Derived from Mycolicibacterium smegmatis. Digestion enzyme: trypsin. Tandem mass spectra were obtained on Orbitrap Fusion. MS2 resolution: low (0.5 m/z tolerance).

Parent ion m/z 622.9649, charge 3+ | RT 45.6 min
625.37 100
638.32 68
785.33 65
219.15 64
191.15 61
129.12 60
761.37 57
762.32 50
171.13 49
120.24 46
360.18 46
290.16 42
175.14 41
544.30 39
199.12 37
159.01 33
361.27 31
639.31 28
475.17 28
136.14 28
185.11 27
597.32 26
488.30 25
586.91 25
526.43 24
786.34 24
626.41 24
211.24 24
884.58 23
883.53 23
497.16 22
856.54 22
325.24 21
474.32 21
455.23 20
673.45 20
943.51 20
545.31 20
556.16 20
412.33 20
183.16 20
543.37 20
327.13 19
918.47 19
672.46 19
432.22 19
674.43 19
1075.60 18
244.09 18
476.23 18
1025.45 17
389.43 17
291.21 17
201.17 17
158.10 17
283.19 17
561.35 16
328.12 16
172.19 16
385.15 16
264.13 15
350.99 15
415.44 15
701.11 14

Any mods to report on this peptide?
Yes, it carries oxidation on M1.

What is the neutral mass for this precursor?
A neutral mass of 1865.873 Da follows from (m/z − 1.00728) × 3.

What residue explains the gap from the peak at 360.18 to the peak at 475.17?
The difference is 114.99, which corresponds to aspartate (D), residue mass 115.03.

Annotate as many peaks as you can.
175.14 y1, 360.18 y3, 475.17 y4, 638.32 y5, 785.33 y6, 856.54 y7, 943.51 y8, 455.23 b4, 625.37 b6, 412.33 b8(2+), 158.10 y1-NH3, 290.16 a3, 597.32 a6, 120.24 imm F, 136.14 imm Y, 626.41 b6 13C, 639.31 y5 13C, 786.34 y6 13C

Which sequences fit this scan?
* M[+15.9949]GLHAVPTTSAFYDNAR, probability 0.99

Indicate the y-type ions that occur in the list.
y1, y3, y4, y5, y6, y7 and y8.